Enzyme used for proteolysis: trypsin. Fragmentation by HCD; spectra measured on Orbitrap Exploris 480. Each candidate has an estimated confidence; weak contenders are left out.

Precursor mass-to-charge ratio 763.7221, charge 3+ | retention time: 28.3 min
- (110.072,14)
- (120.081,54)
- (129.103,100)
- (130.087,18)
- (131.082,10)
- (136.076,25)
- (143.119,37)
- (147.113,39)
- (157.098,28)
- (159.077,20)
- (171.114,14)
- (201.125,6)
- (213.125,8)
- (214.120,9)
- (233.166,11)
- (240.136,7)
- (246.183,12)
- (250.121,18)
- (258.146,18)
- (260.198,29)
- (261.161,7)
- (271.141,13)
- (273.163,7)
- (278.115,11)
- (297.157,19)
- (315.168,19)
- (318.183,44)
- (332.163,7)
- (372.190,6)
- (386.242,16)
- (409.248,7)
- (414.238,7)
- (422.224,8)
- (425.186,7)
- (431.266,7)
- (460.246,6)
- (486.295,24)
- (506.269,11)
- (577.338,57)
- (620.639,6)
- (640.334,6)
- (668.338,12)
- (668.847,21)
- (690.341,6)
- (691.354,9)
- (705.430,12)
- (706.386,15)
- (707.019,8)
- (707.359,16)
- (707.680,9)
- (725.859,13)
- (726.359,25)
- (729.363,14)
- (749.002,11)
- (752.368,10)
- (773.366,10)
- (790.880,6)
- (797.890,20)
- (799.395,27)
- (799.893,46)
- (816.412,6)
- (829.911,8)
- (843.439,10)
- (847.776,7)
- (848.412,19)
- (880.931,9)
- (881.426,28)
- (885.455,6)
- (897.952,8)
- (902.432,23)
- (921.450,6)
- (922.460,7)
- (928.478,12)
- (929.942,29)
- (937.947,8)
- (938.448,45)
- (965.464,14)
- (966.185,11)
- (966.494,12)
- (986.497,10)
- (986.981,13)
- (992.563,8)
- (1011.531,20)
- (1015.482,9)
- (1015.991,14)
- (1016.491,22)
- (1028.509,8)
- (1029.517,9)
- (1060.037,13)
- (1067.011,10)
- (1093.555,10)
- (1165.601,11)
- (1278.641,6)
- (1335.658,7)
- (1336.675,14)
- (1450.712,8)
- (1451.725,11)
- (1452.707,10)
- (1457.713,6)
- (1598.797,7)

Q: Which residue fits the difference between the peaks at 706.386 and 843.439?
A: For a gap of 137.053, the match is histidine (H), with residue mass 137.059.

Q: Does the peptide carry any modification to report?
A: Yes, record oxidation on M10.

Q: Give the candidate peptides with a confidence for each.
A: GIFIYTHGEM(+15.99)LPAHGYPELK, secure

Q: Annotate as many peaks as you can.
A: y1+ (147.113), y2+ (260.198), y4+ (486.295), y6+ (706.386), y7+ (843.439), y7++ (422.224), y9+ (1011.531), y9++ (506.269), y13+ (1457.713), y13++ (729.363), y14++ (797.890), y15++ (848.412), y16++ (929.942), y17++ (986.497), y18+++ (707.019), b2+ (171.114), b3+ (318.183), b4+ (431.266), b16++ (902.432), b18++ (1015.482), y1-H2O+ (129.103), y1-NH3+ (130.087), y15-CH4SO++ (816.412), y16-CH4SO++ (897.952), a2+ (143.119), H immonium (110.072), F immonium (120.081), Y immonium (136.076), y18+++ 13C (707.359), b18++ 13C (1015.991), b18++ 13C2 (1016.491)